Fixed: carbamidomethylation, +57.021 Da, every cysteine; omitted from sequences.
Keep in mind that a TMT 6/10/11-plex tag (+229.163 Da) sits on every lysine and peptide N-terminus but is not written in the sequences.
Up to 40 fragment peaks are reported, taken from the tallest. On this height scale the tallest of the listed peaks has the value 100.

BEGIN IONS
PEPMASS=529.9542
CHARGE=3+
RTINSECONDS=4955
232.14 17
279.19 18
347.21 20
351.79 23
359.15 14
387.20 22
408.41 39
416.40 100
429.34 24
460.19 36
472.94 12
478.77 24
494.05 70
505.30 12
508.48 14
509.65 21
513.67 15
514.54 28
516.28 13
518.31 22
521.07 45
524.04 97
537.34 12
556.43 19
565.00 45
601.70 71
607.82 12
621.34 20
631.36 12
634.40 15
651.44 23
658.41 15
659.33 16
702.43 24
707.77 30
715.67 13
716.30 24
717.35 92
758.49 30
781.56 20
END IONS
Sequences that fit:
1. QAAMALNGAAIDGR	99%
Modifications: only the fixed ones; Chemical formula: C63[13C]4H115N20[15N]O21S; Theoretical neutral mass: 1586.8402 Da; Precursor error: +0.4 ppm; Share of listed intensity explained: 40%; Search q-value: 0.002; Source protein: Nucleolin S homeolog (PAPYR_8034, A0ABQ8UBH7); Location: 412-425
Annotation: 232.14 (y2); 347.21 (y3); 460.19 (y4); 659.33 (y7); 387.20 (y8(2+)); 429.34 (b2); 631.36 (b4); 702.43 (b5); 408.41 (b6(2+)); 494.05 (b8(2+)); 565.00 (b10(2+)); 621.34 (b11(2+)); 707.77 (b13(2+)); 524.04 (parent-H2O(3+))

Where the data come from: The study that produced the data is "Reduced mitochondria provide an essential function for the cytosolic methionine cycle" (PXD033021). Sample organism: Paratrimastix pyriformis. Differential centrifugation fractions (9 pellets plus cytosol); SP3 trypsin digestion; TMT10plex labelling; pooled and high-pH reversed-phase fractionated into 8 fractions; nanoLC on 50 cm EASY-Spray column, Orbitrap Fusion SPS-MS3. The sample: material: cells; tmt channels: differential centrifugation subcellular fractions (LOPIT). Digestion of the proteins employed trypsin. The mass spectrometer used was Orbitrap Fusion, with CID as the fragmentation method. The fragment scans are low resolution (about ±0.5 m/z).